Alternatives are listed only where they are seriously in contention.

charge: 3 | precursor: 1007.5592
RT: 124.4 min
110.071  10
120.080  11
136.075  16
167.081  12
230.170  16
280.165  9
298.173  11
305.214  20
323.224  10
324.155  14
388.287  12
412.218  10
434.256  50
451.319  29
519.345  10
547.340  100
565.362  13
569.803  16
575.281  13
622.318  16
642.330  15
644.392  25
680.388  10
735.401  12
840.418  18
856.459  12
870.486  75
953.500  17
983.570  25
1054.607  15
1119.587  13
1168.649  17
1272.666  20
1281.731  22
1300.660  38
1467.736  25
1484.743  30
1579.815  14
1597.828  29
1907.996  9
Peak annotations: 451.319 is y1, 565.362 is y2, 680.388 is y3, 840.418 is y4, 953.500 is y5, 434.256 is b1, 547.340 is b2, 644.392 is b3, 870.486 is b5, 983.570 is b6, 1054.607 is b7, 1168.649 is b8, 1281.731 is b9, 519.345 is a2, 280.165 is int. LPS-H2O, 298.173 is int. LPS, 324.155 is int. PPE, 412.218 is int. NLPS, 575.281 is int. PSLNY, 622.318 is int. PPELAN, 136.075 is imm Y, 305.214 is whole tag
Match: (tmtpro)-EIPPELANLPSLNYLVLC(cam)DNK(tmtpro)
How sure: confident, 99%
Formula: C124[13C]14H224N28[15N]4O40S | Theoretical neutral mass: 3019.6549 Da | Error: +0.3 ppm | Share of listed intensity explained: 64% | Protein: Leucine-rich repeat-containing protein 58 (Lrrc58, Q3UGP9) | Measured neutral mass: 3019.656 Da | Order taken from the database: P4-E5, P10-V16

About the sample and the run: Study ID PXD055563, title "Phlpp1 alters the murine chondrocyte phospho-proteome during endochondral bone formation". The sample originates from Mus musculus. Conditions of this sample: material: chondrocytes; extract: total protein (unenriched); fraction: 10. The enzyme used for digestion was trypsin. For these measurements the instrument was Orbitrap Fusion Lumos.